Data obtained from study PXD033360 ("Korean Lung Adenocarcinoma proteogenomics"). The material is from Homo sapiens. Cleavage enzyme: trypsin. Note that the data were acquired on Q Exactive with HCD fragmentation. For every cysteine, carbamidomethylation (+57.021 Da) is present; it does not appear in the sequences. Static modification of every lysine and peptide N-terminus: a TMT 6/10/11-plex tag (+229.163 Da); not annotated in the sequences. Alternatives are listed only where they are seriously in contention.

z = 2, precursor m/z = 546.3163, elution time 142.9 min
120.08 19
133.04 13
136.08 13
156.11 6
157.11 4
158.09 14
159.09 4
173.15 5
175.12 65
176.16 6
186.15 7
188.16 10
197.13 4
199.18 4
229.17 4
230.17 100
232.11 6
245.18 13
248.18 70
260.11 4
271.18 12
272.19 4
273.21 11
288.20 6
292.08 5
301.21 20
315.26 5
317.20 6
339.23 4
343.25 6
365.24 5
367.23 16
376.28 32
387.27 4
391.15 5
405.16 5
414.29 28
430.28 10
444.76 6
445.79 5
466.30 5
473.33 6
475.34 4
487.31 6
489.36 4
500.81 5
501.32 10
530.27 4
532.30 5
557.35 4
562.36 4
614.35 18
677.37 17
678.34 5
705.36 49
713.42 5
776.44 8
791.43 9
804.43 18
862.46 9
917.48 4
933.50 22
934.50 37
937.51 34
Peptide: ALMCVLR
Chance of being right: 95%
Mods: only the fixed ones; Monoisotopic mass: 1090.6194 Da; Error: -1.2 ppm; Intensity explained: 46%; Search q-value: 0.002; Organism: Homo sapiens; Observed mass: 1090.618 Da; Order not shown by the fragments: M3-C4
Labelled peaks: y1 175.12 | y2 288.20 | y3 387.27 | y5 678.34 | y6 791.43 | b1 301.21 | b2 414.29 | b4 705.36 | b5 804.43 | y1-H2O 157.11 | y1-NH3 158.09 | y2-NH3 271.18 | y4-NH3 530.27 | a1 273.21 | a4 677.37 | a5 776.44 | internal MCV 391.15 | internal LMC 405.16 | immonium C(cam) 133.04 | cleaved tag 230.17